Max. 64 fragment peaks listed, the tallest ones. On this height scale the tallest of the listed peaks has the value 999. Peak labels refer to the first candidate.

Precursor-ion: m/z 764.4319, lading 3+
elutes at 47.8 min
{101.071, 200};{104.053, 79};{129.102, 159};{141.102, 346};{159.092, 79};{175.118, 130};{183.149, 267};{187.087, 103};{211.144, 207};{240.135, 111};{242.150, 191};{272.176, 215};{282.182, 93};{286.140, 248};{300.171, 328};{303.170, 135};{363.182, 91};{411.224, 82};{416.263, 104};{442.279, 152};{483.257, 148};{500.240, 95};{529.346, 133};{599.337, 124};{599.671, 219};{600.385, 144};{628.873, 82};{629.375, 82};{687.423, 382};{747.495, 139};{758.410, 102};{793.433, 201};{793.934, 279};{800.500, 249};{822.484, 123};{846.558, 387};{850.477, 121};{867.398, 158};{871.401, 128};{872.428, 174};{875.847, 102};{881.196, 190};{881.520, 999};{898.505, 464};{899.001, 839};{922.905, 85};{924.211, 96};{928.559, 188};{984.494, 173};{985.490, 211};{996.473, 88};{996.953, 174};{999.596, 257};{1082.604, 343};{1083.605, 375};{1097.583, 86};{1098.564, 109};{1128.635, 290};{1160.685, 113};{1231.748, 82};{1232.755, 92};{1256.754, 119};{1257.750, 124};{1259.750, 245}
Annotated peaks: a1 at 101.071, imm M at 104.053, y1 at 175.118, y4 at 442.279, b5-18 at 483.257, y10 at 1082.604, y10+i at 1083.605
Putative peptide: QSVSVPVQTGILPIDAMIPIGR - 60%
Precursor neutral mass: 2290.274 Da
Probably mixed in: GDIQPGIRLPLVPLAEEKEAQLSALLQR/4 at m/z 764.44, with b3 at 286.140, y3 at 416.263, y4 at 529.346, y5 at 600.385, y7 at 800.500, y8 at 928.559, y9 at 999.596, y10 at 1128.635, b11 at 1160.685, b12 at 1259.750

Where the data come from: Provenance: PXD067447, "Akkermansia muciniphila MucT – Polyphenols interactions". The sample was sourced from Akkermansia muciniphila ATCC BAA-835. Recorded for this sample: strain: MucT (ATCC BAA-835); material: cells; medium: basal medium; treatment: vehicle control; time: 12 h. The proteins were cleaved with trypsin. Peptides were fragmented with HCD and the spectra were recorded on Orbitrap Exploris 480.